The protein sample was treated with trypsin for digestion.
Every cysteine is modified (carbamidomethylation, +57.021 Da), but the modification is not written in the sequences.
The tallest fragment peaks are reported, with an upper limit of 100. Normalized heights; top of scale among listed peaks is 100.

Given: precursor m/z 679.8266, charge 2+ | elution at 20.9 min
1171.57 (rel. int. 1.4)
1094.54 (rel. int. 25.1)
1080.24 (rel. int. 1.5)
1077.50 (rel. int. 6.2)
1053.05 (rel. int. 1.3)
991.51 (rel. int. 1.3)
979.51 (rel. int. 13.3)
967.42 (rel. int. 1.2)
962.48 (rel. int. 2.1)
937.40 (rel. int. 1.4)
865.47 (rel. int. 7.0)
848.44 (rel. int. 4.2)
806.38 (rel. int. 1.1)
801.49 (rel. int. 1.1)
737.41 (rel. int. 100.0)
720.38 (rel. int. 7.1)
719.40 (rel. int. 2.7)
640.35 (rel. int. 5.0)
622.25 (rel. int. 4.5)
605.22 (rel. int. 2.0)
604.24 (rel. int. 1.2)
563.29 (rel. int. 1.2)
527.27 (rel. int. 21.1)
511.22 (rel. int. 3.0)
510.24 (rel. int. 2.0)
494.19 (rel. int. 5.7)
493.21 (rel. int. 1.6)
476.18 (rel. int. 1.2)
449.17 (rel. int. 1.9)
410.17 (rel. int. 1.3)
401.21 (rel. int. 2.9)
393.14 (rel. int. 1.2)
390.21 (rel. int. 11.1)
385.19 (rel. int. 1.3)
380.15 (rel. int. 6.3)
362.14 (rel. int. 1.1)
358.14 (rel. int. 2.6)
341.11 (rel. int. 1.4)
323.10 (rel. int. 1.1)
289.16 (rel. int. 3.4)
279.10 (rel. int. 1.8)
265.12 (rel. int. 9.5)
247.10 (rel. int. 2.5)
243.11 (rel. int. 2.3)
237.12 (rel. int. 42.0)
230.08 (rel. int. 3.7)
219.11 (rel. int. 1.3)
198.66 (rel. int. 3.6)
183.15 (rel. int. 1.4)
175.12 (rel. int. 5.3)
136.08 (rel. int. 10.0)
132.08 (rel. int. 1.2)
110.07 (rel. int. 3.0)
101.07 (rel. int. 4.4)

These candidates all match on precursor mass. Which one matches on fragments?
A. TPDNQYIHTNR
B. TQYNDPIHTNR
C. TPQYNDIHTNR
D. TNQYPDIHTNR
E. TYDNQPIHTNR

The peptide is TYDNQPIHTNR (E). The matched b and y ions number 5 for A, 7 for B, 5 for C, 5 for D and 13 for E.

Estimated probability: 99%
Assignments: y6 = 737.41 | a2 = 237.12 | y9 = 1094.54 | y4 = 527.27 | y8 = 979.51 | y3 = 390.21 | immonium Y = 136.08 | b2 = 265.12 | y6-NH3 = 720.38 | y7 = 865.47 | b3 = 380.15 | y9-NH3 = 1077.50 | b4 = 494.19 | y1 = 175.12 | y5 = 640.35 | b5 = 622.25 | immonium Q = 101.07 | y7-NH3 = 848.44 | int. DN = 230.08 | y2 = 289.16 | immonium H = 110.07 | y6-H2O = 719.40 | int. DNQ = 358.14 | int. NQ = 243.11 | y8-NH3 = 962.48 | y4-NH3 = 510.24 | b5-NH3 = 605.22 | int. YD = 279.10 | b5-H2O = 604.24 | int. YDN = 393.14 | int. PIHTN = 563.29 | b4-H2O = 476.18 | b3-H2O = 362.14